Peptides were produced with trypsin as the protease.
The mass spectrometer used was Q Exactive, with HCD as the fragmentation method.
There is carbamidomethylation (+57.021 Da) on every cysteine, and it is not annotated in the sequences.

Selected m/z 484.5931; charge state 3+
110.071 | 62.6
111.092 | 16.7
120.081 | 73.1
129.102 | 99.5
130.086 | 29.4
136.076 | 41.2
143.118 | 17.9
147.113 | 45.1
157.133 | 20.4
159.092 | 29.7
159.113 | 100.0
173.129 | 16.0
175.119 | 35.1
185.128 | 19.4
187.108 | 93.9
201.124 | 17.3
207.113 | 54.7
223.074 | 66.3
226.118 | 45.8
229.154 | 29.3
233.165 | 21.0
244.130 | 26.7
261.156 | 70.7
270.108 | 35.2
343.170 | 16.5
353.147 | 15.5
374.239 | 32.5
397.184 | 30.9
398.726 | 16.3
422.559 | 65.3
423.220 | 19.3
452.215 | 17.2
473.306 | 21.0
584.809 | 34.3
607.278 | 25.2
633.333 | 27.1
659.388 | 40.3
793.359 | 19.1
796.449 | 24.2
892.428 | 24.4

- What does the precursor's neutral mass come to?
  1450.757 Da, calculated as (m/z − 1.00728) × 3.

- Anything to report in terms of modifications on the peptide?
  No.

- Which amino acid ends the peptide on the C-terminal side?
  Lysine, written K.

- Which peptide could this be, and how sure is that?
  VSPGDTVHWVINK (99%)

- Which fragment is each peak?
  immonium H (110.07), y1-H2O (129.10), y1-NH3 (130.09), y1 (147.11), immonium W (159.09), a2 (159.11), TV-CO internal (173.13), b2 (187.11), TV internal (201.12), y2-NH3 (244.13), y2 (261.16), PGD internal (270.11), y3 (374.24), y6++ (398.73), y11+++ (422.56), y4 (473.31), y10++ (584.81), y11++ (633.33), y5 (659.39), y6 (796.45)